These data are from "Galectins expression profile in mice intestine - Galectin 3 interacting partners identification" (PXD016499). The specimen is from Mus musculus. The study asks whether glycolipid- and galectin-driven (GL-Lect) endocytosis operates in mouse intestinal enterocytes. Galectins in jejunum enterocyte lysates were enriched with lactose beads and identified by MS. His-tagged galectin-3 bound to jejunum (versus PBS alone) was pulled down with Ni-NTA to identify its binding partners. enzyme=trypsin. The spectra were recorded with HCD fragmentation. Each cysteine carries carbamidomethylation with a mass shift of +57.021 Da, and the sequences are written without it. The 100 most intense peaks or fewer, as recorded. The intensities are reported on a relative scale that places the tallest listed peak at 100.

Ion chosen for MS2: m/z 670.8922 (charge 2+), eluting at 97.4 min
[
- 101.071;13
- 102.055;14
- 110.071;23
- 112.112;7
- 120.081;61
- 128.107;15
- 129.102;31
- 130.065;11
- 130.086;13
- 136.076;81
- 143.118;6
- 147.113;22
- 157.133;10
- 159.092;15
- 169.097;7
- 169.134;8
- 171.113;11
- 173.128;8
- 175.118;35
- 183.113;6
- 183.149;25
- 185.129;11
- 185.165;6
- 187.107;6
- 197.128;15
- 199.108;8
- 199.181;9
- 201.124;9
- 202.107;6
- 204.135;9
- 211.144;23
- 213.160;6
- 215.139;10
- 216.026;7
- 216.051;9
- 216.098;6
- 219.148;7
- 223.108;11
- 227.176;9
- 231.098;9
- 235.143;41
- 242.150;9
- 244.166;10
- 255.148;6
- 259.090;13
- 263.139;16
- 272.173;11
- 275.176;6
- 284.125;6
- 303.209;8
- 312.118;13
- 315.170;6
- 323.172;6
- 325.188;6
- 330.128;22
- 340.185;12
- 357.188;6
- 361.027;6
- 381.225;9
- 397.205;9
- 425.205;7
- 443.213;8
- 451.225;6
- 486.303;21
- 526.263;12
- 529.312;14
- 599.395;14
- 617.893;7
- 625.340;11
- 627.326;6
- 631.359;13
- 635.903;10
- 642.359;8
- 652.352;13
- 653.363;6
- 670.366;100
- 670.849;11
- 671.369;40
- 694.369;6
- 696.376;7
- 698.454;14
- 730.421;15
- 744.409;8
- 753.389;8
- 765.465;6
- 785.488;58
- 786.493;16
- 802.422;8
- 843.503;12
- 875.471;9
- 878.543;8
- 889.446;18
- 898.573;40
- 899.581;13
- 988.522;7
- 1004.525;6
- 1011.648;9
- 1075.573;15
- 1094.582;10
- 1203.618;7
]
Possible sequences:
* EEALLSVLPTIR: very strong
Mods: none
Mass error: -0.9 ppm
From protein: Ubiquitin carboxyl-terminal hydrolase 5 (Usp5, P56399)
Location: 6-17
Precursor neutral mass: 1339.770 Da
Cleavage: one end was not made by the enzyme
Stretches of unproven order: P9-I11
Ions assigned:
| m/z | ion |
|---|---|
| 102.055 | a1 |
| 175.118 | y1 |
| 231.098 | a2 |
| 259.090 | b2 |
| 312.118 | b3-18 |
| 330.128 | b3 |
| 425.205 | b4-18 |
| 443.213 | b4 |
| 486.303 | y4 |
| 599.395 | y5 |
| 698.454 | y6 |
| 785.488 | y7 |
| 786.493 | y7 13C |
| 898.573 | y8 |
| 899.581 | y8 13C |
| 1011.648 | y9 |